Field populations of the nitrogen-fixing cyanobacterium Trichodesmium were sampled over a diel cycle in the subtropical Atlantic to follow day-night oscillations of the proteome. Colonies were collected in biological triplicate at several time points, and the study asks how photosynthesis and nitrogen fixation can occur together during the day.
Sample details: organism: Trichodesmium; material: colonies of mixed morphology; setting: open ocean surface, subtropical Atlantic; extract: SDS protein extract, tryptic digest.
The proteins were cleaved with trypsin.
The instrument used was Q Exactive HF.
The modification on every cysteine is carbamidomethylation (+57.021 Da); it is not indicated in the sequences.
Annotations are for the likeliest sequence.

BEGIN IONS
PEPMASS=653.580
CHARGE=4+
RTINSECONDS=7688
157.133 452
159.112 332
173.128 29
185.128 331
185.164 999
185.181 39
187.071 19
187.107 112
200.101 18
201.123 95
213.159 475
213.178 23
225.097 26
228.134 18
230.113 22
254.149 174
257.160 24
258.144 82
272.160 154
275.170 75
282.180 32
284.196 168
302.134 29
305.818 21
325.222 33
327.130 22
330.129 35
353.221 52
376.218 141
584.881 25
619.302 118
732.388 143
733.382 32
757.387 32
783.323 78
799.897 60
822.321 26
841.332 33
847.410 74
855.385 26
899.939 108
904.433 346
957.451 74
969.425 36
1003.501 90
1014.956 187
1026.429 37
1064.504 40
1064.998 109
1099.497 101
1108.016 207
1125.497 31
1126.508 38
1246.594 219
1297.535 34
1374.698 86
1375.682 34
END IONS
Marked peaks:
275.170,y(2)
376.218,y(3)
619.302,y(5)
732.388,y(6)
847.410,y(7)
904.433,y(8)
1003.501,y(9)
1246.594,y(11)
1374.698,y(12)
799.897,y(14)^2
899.939,y(16)^2
957.451,y(17)^2
1014.956,y(18)^2
1064.504,y(19)^2
1108.016,y(20)^2
213.159,b(2)
284.196,b(3)
257.160,y(2)-H2O
258.144,y(2)-NH3
1099.497,y(20)-NH3^2
185.164,a(2)
157.133,internal IA-CO
159.112,internal SV-CO
173.128,internal LS-CO
185.128,internal IA
187.071,internal DA
187.107,internal SV
201.123,internal LS
225.097,internal SH
228.134,internal IN
230.113,internal TQ
254.149,internal ALS-H2O
272.160,internal ALS
302.134,internal SVD
330.129,internal VDD
Leading candidate: VIALSVDDAESHKGWVGDINETQK
Confidence: high, 99%
Modified residues: none; Elemental formula: C113H179N31O40; Calculated mass: 2610.2926 Da; Share of listed intensity explained: 87%; Cleavages seen: 17 of 23; Order not shown by the fragments: V1-I2, A9-E10, S11-H12, G14-W15, N20-E21, Q23-K24